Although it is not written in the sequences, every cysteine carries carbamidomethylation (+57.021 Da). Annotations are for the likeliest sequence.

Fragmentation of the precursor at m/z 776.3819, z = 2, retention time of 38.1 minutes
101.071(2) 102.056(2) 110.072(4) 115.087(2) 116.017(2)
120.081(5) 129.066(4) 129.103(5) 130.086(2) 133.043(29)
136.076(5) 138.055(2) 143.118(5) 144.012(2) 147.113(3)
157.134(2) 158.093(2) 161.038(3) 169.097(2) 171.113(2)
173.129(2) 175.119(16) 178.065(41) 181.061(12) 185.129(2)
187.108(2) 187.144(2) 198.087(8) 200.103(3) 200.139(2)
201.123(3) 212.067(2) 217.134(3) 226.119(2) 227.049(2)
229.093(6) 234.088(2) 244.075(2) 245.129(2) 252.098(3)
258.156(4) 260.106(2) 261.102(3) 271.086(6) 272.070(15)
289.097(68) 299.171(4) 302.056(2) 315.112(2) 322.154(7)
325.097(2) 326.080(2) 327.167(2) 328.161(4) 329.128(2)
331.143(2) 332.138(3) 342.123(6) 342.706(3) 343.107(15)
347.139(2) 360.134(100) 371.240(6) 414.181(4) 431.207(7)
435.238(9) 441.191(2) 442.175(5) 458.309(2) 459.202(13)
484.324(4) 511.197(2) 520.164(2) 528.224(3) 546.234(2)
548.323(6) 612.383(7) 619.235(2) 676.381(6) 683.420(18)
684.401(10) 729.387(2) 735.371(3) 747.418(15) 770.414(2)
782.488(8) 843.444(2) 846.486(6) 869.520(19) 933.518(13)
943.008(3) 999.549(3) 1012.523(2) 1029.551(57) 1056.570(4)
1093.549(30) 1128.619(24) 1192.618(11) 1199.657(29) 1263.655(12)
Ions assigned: 101.071: imm(Q), 133.043: a1, 143.118: int AV-CO, 158.093: y1-NH3, 169.097: int SV-H2O, 171.113: int AV, 175.119: y1, 187.108: int SV, 200.103: int QA, 258.156: y2-CH4SO, 260.106: int VC, 261.102: a2, 271.086: b2-H2O, 272.070: b2-NH3, 289.097: b2, 299.171: int QAV, 322.154: y2, 329.128: int VCS-H2O, 331.143: int AVC, 332.138: a3, 342.123: b3-H2O, 343.107: b3-NH3, 347.139: int VCS, 360.134: b3, 371.240: y3-CH4SO, 431.207: a4, 435.238: y3, 441.191: b4-H2O, 442.175: b4-NH3, 459.202: b4, 484.324: y4-CH4SO, 548.323: y4, 612.383: y5-CH4SO, 619.235: b5, 676.381: y5, 683.420: y6-CH4SO, 747.418: y6, 782.488: y7-CH4SO, 846.486: y7, 869.520: y8-CH4SO, 933.518: y8, 1029.551: y9-CH4SO, 1093.549: y9, 1128.619: y10-CH4SO, 1192.618: y10, 1199.657: y11-CH4SO, 1263.655: y11
Sequence: CQAVCSVAQIIM[+15.9949]R, confident
Calculated monoisotopic mass: 1550.7367 Da | Share of listed intensity explained: 75% | Backbone bonds with an ion: 11 of 12 | Neutral mass: 1550.749 Da | Order not shown by the fragments: C1-Q2

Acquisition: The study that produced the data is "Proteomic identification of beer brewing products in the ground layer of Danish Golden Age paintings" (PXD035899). Sample details: material: painting ground layer (canvas). Proteolysis: trypsin. Precursors were fragmented using HCD; instrument: Q Exactive HF.